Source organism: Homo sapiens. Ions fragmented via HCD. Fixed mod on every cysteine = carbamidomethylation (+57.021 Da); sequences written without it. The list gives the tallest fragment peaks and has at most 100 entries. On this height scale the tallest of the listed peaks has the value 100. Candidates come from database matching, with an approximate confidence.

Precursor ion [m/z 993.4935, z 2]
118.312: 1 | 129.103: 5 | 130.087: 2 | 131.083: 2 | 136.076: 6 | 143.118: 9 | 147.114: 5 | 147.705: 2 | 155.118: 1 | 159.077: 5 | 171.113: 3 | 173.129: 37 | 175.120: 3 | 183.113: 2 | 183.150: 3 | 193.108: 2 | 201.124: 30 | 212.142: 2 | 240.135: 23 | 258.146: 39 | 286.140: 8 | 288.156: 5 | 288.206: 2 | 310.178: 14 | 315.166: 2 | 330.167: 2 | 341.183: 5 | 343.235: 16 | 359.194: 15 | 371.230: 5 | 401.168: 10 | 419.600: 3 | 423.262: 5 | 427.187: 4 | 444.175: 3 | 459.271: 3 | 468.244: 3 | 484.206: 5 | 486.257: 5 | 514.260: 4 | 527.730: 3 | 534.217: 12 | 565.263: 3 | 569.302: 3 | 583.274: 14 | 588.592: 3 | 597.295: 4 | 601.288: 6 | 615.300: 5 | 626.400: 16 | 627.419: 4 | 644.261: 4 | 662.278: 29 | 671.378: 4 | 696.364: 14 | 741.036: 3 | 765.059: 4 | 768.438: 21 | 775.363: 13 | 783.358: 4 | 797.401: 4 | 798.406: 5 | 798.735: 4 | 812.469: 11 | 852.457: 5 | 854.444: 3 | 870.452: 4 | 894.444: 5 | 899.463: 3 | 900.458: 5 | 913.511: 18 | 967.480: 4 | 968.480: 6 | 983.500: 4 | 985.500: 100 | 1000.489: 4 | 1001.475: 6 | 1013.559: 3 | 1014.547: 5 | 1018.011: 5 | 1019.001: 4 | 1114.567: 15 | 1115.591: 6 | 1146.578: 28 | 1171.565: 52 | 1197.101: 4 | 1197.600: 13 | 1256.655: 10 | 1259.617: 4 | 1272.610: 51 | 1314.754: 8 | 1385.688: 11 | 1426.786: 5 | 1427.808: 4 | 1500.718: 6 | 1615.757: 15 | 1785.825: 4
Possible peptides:
#1 TVGIDDLTGEPLIQREDD (confidence 99%)
PTMs: none; Precursor error: +6.8 ppm; Bonds covered: 11 of 17; Taxon: Homo sapiens; Neutral mass: 1984.972 Da
Peaks accounted for: [(131.083, "int TG-CO"), (143.118, "int GI-CO"), (159.077, "int TG"), (171.113, "int GI"), (173.129, "a2+"), (183.113, "b2-H2O+"), (201.124, "b2+"), (240.135, "b3-H2O+"), (258.146, "b3+"), (286.140, "int GID"), (330.167, "int DLT"), (343.235, "a4+"), (371.230, "b4+"), (401.168, "int GIDD"), (468.244, "b5-H2O+"), (486.257, "b5+"), (534.217, "y4+"), (583.274, "b6-H2O+"), (601.288, "b6+"), (644.261, "y5-H2O+"), (662.278, "y5+"), (696.364, "b7-H2O+"), (775.363, "y6+"), (797.401, "b8-H2O+"), (967.480, "y8-H2O+"), (968.480, "y8-NH3+"), (985.500, "y8+"), (1001.475, "b10+"), (1171.565, "y10+"), (1272.610, "y11+"), (1385.688, "y12+"), (1500.718, "y13+"), (1615.757, "y14+")]